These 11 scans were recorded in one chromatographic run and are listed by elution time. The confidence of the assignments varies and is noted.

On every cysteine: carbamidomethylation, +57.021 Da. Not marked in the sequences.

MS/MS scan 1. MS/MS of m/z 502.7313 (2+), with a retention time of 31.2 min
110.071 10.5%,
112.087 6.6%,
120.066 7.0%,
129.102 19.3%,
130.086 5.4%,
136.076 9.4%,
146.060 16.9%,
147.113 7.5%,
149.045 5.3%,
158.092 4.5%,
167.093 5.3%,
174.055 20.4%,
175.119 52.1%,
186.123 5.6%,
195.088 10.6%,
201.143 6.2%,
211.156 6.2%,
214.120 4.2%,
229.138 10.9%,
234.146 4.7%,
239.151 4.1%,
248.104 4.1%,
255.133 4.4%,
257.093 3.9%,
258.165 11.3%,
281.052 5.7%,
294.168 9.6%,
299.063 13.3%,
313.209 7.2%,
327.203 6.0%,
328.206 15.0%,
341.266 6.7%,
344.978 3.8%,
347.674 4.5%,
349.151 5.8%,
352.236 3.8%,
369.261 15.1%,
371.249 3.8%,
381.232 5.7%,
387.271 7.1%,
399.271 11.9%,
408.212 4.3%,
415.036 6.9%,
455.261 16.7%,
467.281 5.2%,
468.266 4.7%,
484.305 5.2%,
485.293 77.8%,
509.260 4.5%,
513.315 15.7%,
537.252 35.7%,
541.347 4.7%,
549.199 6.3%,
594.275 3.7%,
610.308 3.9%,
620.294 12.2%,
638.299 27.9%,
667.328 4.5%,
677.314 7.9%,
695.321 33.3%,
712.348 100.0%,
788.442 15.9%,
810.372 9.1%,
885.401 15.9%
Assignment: not identified

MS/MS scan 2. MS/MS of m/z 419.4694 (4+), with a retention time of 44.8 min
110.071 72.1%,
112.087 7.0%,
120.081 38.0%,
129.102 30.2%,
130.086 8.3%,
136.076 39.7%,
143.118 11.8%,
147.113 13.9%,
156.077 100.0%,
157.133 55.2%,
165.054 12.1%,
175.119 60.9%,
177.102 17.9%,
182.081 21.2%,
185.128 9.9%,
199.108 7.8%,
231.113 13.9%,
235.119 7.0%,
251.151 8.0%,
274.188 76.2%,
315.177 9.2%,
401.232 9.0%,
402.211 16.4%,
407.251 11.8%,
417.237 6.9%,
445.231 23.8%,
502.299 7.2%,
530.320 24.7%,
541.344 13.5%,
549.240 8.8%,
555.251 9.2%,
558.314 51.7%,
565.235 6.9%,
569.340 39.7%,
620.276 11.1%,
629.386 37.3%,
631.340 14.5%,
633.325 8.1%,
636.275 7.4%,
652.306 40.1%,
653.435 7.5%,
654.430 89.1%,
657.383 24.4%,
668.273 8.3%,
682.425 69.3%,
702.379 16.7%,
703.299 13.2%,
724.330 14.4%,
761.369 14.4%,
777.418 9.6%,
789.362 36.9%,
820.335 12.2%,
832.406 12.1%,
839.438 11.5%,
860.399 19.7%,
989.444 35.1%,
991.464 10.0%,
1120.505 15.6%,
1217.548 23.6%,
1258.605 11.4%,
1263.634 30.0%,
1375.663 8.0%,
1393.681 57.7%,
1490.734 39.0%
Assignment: AIPEGRPDHAEIDVR (confidence 99%)
Theoretical neutral mass: 1673.8485 Da; Intensity explained: 31%; Residues the ladder does not order: A1-I2, E4-D8, I12-D13
Peak identities:
y2 274.188
immonium H 110.071
y1 175.119
y12 1393.681
a2 157.133
int(PEGRPD) 652.306
y13 1490.734
y6 702.379
y5 631.340
y7 839.438
b2 185.128
y12-18 1375.663
y4 502.299
immonium R-17 112.087

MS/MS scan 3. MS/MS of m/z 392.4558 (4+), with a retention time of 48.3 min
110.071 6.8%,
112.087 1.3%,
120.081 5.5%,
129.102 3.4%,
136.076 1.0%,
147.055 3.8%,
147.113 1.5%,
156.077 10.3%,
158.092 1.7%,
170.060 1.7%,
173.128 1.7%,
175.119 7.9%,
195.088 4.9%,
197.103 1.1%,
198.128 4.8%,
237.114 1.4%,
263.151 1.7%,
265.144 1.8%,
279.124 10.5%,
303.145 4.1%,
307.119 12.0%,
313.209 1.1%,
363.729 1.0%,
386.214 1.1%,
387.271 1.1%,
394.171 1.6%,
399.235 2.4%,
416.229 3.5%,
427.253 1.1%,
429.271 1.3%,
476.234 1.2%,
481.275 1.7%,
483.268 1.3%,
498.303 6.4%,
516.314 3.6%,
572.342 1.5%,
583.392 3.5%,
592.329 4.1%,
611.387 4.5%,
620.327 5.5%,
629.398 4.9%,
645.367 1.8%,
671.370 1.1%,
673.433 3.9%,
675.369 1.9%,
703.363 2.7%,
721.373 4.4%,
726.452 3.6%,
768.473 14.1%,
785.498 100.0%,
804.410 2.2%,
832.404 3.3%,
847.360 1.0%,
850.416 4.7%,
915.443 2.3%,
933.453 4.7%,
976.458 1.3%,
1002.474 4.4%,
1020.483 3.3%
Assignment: GRPATHTETSILFH (confidence 99%)
Theoretical neutral mass: 1565.7950 Da; Intensity explained: 22%; Residues the ladder does not order: G1-T5, S10-I11
Peak identities:
y1 156.077
immonium H 110.071
b6 620.327
immonium F 120.081
b8 850.416
b9-18 933.453
b7 721.373
y2 303.145
a6 592.329
y3 416.229
b8-18 832.404
b10-18 1020.483
b7-18 703.363
immonium R-17 112.087
b5 483.268
b9(2+) 476.234
b2-17 197.103

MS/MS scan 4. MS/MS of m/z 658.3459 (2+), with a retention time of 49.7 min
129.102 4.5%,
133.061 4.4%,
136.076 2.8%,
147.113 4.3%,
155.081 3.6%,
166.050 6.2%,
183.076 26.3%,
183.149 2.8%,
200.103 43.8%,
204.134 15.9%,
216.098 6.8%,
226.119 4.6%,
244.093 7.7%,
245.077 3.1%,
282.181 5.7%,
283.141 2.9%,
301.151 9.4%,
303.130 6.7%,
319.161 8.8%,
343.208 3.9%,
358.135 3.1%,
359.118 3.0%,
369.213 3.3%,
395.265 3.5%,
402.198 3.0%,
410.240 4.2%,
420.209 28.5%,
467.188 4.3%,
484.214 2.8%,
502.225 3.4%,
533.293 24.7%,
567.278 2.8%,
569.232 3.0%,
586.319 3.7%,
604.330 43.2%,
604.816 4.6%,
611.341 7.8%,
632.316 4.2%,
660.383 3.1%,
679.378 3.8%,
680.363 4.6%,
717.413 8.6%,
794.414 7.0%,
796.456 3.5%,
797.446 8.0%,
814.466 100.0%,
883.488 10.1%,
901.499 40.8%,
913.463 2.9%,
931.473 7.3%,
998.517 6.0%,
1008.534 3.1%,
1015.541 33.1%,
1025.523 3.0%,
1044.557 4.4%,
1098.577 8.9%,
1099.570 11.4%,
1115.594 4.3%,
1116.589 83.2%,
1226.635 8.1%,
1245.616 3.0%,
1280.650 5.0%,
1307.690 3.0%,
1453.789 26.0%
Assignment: AQTNSPIALTDGK (confidence 99%)
Theoretical neutral mass: 1314.6779 Da; Intensity explained: 80%; Residues the ladder does not order: A1-Q2
Peak identities:
y8 814.466
y11 1116.589
b2 200.103
y6 604.330
y9 901.499
y10 1015.541
y4 420.209
b2-17 183.076
y5 533.293
y2 204.134
y11-17 1099.570
y9-18 883.488
b3 301.151
y11-18 1098.577
y3 319.161
y7 717.413
y12-18 1226.635
y8-17 797.446
int(PIALTD) 611.341
int(TN) 216.098
int(TNS) 303.130
y10-17 998.517
int(PIA) 282.181
y1-18 129.102
y1 147.113
y6-18 586.319
int(PIAL) 395.265
y8-18 796.456
b5 502.225
int(SPIA) 369.213
y4-18 402.198
b3-18 283.141
b5-18 484.214

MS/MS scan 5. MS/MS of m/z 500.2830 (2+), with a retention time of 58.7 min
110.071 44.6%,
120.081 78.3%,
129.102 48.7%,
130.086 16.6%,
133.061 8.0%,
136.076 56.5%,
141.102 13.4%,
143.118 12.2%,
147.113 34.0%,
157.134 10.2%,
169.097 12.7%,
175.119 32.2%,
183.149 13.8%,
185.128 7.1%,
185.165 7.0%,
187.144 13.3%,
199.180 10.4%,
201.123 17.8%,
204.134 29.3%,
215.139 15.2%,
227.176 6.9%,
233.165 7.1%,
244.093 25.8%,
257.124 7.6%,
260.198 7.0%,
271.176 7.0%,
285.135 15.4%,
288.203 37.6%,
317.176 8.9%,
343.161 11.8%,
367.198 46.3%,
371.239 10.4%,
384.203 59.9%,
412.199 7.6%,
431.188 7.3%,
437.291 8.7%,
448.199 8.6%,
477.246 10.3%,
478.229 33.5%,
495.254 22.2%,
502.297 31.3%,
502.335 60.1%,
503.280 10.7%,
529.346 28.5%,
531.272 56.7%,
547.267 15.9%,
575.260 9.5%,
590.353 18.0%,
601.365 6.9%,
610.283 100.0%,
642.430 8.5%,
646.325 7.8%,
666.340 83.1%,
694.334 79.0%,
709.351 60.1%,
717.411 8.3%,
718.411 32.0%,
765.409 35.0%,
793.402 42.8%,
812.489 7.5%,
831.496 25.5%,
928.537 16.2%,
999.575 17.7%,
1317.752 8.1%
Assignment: AGDNIGALLR (confidence 90%)
Theoretical neutral mass: 998.5509 Da; Intensity explained: 9%; Residues the ladder does not order: A1-D3, G6-L8
Peak identities:
y2 288.203
y1 175.119
y5 529.346
b3 244.093
y6 642.430
y2-17 271.176

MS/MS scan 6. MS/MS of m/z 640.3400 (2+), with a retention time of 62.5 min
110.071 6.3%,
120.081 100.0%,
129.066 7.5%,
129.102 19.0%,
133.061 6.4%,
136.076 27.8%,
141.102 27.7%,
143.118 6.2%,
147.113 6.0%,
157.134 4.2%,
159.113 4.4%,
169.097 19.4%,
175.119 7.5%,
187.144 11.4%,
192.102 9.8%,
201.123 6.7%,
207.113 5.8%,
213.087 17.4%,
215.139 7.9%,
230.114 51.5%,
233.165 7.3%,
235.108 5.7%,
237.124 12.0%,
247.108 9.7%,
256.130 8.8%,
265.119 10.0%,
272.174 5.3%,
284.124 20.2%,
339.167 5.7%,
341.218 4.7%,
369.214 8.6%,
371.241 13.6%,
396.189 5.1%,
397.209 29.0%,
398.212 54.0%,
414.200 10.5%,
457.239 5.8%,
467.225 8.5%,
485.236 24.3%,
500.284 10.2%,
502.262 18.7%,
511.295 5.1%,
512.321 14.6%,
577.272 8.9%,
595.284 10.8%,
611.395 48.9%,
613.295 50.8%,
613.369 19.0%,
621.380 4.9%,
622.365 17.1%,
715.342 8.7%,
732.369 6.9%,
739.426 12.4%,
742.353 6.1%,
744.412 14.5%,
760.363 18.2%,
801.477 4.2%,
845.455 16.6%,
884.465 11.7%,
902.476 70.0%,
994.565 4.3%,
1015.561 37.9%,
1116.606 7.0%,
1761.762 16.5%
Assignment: YTIGTMIEVPR (confidence 99%)
Theoretical neutral mass: 1278.6642 Da; Intensity explained: 26%; Residues the ladder does not order: none
Peak identities:
y8 902.476
y9 1015.561
immonium Y 136.076
y5 613.369
y7 845.455
y6 744.412
y3 371.241
a2 237.124
y8-18 884.465
y4 500.284
b2 265.119
b2-18 247.108
y1 175.119
y10 1116.606
y2 272.174

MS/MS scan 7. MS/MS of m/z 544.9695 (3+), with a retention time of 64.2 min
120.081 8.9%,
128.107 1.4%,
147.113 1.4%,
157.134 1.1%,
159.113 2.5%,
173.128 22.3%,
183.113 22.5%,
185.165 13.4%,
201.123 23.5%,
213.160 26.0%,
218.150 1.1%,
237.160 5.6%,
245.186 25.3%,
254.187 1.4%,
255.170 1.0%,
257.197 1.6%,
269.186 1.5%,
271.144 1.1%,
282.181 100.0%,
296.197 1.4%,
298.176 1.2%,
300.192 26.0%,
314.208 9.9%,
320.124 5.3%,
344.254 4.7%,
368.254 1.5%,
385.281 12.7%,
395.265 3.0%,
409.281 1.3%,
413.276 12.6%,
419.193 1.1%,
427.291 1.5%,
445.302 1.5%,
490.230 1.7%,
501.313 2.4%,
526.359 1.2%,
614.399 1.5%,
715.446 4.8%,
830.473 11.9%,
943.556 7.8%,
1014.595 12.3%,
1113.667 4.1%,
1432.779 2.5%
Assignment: SLDGFVAIDTLTRPK (confidence 99%)
Theoretical neutral mass: 1631.8883 Da; Intensity explained: 33%; Residues the ladder does not order: S1-L2, D3-F5, T12-P14
Peak identities:
b2 201.123
b2-18 183.113
a2 173.128
y9 1014.595
y7 830.473
immonium F 120.081
y8 943.556
int(DGF) 320.124
y6 715.446
y10 1113.667
y13 1432.779
y4 501.313
y5 614.399
y1 147.113
int(DGFV) 419.193

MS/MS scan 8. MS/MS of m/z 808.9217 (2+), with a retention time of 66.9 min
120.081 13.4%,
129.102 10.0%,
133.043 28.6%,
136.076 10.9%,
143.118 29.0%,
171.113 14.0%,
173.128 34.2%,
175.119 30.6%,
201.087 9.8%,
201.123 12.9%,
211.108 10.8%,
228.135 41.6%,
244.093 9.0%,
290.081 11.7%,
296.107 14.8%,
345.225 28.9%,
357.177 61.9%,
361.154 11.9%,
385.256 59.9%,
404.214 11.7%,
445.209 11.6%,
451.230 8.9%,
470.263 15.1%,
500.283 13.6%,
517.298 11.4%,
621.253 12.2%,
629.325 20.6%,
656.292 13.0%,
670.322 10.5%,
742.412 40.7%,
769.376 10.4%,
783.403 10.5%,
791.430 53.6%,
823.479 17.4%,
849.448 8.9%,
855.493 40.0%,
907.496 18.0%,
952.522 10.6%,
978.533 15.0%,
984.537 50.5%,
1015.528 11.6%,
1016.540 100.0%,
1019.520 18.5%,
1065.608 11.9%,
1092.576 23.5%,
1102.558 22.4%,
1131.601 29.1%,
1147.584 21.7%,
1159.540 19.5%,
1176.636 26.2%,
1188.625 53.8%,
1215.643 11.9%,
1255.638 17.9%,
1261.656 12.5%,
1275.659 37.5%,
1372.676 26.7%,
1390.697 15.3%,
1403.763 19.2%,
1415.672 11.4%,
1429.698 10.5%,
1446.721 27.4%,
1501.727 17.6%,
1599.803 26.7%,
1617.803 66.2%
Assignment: LNELMPQPFAEISK (confidence 85%)
Theoretical neutral mass: 1615.8280 Da; Intensity explained: 25%; Residues the ladder does not order: L1-N2, P6-Q7, P8-K14
Peak identities:
y9 1016.540
b3 357.177
y7 791.430
b2 228.135
y12-17 1372.676
y10 1147.584
b4 470.263
immonium F 120.081
int(PFAE) 445.209
b2-17 211.108
int(PQPFAE) 670.322
y1-18 129.102

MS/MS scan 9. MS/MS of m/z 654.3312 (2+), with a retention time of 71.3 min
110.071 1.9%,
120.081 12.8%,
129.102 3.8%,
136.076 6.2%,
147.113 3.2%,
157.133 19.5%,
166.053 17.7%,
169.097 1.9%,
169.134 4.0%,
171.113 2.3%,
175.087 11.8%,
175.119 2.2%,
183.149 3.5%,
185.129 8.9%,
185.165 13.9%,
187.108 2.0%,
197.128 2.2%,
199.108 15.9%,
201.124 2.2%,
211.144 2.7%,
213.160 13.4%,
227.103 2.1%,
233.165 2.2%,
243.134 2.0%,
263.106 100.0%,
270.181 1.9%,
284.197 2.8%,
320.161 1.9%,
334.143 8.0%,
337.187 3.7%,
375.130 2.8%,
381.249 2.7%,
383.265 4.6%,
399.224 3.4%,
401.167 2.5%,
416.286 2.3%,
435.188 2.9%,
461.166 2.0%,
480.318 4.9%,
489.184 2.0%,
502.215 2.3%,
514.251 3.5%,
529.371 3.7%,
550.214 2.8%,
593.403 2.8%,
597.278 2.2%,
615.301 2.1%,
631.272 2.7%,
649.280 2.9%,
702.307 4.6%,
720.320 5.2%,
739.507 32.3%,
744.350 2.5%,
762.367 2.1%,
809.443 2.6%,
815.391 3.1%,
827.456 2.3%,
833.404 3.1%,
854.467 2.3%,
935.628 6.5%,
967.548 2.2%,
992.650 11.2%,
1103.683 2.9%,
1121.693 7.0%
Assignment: IVIGLDDTFAPM[Oxidation] (confidence 99%)
Theoretical neutral mass: 1306.6479 Da; Intensity explained: 50%; Residues the ladder does not order: I1-V2, I3-G4, L5-T8
Peak identities:
y2 263.106
y1 166.053
y2-64 199.108
a2 185.165
b2 213.160
immonium F 120.081
y3 334.143
b4 383.265
int(IGLD) 399.224
int(DTFA) 435.188
int(IGL) 284.197
b8-18 809.443
int(GLDD) 401.167
int(IG) 171.113
b8 827.456
int(VIG) 270.181
int(TFA) 320.161
int(AP) 169.097

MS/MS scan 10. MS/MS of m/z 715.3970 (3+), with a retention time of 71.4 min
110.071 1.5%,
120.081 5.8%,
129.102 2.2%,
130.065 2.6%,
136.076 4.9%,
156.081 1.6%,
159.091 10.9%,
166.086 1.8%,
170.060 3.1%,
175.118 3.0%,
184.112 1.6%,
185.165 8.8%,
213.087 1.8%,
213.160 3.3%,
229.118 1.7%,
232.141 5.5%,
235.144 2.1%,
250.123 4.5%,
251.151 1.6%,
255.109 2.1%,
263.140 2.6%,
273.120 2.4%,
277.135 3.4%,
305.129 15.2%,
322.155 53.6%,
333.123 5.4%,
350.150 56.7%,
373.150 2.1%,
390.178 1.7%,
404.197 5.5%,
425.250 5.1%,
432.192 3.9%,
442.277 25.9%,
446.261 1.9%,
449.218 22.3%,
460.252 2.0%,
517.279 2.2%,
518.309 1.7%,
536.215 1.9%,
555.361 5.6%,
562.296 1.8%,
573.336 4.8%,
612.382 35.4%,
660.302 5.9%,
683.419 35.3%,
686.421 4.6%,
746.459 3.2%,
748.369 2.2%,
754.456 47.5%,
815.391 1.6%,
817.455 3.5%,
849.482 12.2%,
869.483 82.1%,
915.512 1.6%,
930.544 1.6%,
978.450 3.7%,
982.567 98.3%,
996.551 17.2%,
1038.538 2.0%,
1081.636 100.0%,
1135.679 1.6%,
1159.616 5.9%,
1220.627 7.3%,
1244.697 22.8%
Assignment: WYVIDAAGLPLGRLATEAAR with an M+1 precursor (confidence 45%)
Peak identities:
y8-18 869.483
b2 350.150
a2 322.155
int(RLAT) 442.277
b3 449.218
b16(2+) 849.482
immonium W 159.091
immonium Y 136.076
y1 175.118
b6 748.369
b4 562.296

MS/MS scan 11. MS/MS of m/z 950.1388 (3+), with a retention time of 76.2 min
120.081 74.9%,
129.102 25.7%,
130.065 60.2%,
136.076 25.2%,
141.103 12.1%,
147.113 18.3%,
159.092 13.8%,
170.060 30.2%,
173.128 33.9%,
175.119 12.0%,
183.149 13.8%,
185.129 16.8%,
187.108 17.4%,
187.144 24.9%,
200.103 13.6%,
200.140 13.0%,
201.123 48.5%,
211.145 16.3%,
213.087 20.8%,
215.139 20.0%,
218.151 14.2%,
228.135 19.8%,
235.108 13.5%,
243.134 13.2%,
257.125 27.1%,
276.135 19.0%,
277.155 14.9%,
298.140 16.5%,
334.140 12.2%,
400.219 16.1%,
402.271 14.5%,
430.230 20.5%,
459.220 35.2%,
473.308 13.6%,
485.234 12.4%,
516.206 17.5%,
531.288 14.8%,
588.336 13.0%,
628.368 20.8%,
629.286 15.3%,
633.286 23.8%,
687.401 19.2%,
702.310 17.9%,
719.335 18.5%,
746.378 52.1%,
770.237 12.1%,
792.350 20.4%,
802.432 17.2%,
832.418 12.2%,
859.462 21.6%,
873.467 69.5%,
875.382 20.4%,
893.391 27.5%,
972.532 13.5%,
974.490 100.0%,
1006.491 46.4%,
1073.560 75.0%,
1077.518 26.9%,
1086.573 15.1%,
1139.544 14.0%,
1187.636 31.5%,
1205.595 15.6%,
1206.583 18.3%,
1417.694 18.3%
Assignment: DREDIYTLAQNLDDIVDLSQGAVER (confidence 99%)
Theoretical neutral mass: 2847.3886 Da; Intensity explained: 36%; Residues the ladder does not order: D1-D4, N11-I15, S19-Q20, G21-E24
Peak identities:
y9 974.490
y10 1073.560
y7 746.378
b8 1006.491
b7 893.391
int(QGA) 257.125
b9 1077.518
immonium Y 136.076
y8 859.462
y8(2+) 430.230
b6 792.350
b7-18 875.382
int(GAV) 228.135
b4 516.206
b10 1205.595
b5 629.286
y5 531.288
y1 175.119

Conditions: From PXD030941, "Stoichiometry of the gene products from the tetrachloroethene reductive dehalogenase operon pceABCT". Digestion protease: trypsin. The mass spectrometer was Orbitrap Exploris 480.